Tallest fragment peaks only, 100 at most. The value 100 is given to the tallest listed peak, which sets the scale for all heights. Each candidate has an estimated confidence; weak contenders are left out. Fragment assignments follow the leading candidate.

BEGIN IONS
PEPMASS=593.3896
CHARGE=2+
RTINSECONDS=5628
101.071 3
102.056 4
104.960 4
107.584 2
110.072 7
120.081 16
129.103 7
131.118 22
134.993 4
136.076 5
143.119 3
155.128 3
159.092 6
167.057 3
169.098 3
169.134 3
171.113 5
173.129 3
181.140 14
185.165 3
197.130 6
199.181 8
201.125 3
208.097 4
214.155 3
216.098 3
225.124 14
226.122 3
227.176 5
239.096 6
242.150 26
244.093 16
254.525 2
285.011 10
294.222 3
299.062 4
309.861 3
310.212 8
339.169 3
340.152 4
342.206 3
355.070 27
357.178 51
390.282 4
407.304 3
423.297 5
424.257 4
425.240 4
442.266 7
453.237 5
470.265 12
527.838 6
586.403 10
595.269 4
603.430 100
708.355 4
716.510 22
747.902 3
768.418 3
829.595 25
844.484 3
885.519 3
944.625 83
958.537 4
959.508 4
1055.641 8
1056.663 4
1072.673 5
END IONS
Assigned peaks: 181.140 [y1 +R(+6)]; 294.222 [y2 +L]; 407.304 [y3 +L]; 603.430 [y5 +PV]; 716.510 [y6 +I]; 829.595 [y7 +L]; 944.625 [y8 +D]; 1072.673 [y9 +Q]; 242.150 [b2 +IQ]; 357.178 [b3 +D]; 470.265 [b4 +L]; 390.282 [y3-NH3]; 586.403 [y5-NH3]; 1055.641 [y9-NH3]; 527.838 [y9-H2O++]; 225.124 [b2-NH3]; 339.169 [b3-H2O]; 340.152 [b3-NH3]; 453.237 [b4-NH3]; 214.155 [a2]; 442.266 [a4]; 169.134 [int. PV-CO]; 197.130 [int. PV]; 199.181 [int. LI-CO]; 216.098 [int. QD-CO]; 227.176 [int. LI]; 244.093 [int. QD]; 310.212 [int. IPV]; 423.297 [int. LIPV]; 101.071 [imm. Q]
Call: IQDLIPVLLR(+6), 0.99
PTMs: a heavy SILAC label on R10
Formula: C49[13C]6H98N14O14
Intensity explained: 69%
Bonds covered: 8 of 9
From protein: Atypical kinase COQ8B, mitochondrial (COQ8B, Q96D53)
Precursor neutral mass: 1184.765 Da
Order not shown by the fragments: P6-V7

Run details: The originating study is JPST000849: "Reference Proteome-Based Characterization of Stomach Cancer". The sample material stems from Homo sapiens. Sample details: strain: SNU-1; material: cells; health: stomach cancer; fraction: fraction 7. For digestion, trypsin was used. The measurements used Q Exactive as the mass spectrometer and HCD for fragmentation.